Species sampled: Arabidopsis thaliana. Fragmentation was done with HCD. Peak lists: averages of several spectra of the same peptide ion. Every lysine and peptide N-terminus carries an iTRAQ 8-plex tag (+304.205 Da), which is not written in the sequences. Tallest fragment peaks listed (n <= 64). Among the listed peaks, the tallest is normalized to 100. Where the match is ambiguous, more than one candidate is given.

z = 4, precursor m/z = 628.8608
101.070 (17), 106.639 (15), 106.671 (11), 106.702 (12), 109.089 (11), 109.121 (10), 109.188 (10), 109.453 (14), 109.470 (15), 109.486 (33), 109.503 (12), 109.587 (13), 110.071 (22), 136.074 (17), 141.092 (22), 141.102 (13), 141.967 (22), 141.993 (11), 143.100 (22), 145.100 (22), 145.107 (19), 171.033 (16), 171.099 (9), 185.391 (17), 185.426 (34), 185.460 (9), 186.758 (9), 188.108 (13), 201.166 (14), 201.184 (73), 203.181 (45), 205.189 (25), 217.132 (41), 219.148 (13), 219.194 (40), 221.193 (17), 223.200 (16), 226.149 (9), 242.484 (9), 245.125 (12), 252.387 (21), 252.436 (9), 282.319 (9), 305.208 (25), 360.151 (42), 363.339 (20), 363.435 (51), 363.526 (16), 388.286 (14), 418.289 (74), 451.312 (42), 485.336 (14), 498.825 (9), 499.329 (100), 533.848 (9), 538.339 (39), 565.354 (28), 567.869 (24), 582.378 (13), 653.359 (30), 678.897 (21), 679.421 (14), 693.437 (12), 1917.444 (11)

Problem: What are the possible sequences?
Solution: LFKPFDEQFVDSK
ID confidence: 99%

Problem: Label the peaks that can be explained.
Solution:
Q immonium	101.070
tag ion	305.208
int(PFD)	360.151
b1	418.289
y1	451.312
b3^2	499.329
y2	538.339
b2	565.354
y3	653.359
b6^2	678.897

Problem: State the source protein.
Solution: Protein disulfide isomerase-like 1-1 (PDIL1-1, Q9XI01), residues 215 to 227.

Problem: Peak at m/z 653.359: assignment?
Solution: m/z 653.359 represents y3, namely the last 3 residues (DSK), charge 1+.